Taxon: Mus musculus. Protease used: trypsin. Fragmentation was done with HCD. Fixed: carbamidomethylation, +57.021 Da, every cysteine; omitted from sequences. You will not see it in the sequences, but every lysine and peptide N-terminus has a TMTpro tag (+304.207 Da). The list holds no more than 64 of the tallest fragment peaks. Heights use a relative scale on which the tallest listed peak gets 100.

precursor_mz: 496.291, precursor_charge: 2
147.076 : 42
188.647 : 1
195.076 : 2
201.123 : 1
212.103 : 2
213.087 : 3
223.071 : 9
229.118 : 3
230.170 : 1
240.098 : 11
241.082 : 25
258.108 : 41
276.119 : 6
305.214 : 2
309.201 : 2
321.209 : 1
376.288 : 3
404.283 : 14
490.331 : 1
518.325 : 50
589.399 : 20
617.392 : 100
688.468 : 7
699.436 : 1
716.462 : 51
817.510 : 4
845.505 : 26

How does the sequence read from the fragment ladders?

Precursor (2+) at m/z 496.291: neutral mass 990.567 Da.

b series, N-terminal residue first, counted from a proton (1.007):
b1 404.283: +403.276 = V with the terminal +304.21
b(n) 617.392: +213.109 = a gap consistent with G + R, or N + V
b(n) 716.462: +99.070 = V
b(n) 845.505: +129.043 = E
The whole peptide (MH+ - H2O) lies 128.06 above the last b ion, matching Q

Combined: V[gap 213.109]VEQ. These steps give only the mass of each gap.

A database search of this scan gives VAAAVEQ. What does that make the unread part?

213.109 Da is AAA, whose residues add up to 213.111.
The peptide's calculated mass is 990.567 Da.

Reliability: 0.90
Interpreted peaks:
ion	m/z
y(1)	147.076
VE-CO internal	201.123
VE internal	229.118
y(2)-H2O	258.108
y(2)	276.119
intact tag	305.214
a(1)	376.288
b(1)	404.283
a(4)	589.399
b(4)	617.392
a(5)	688.468
b(5)	716.462
a(6)	817.510
b(6)	845.505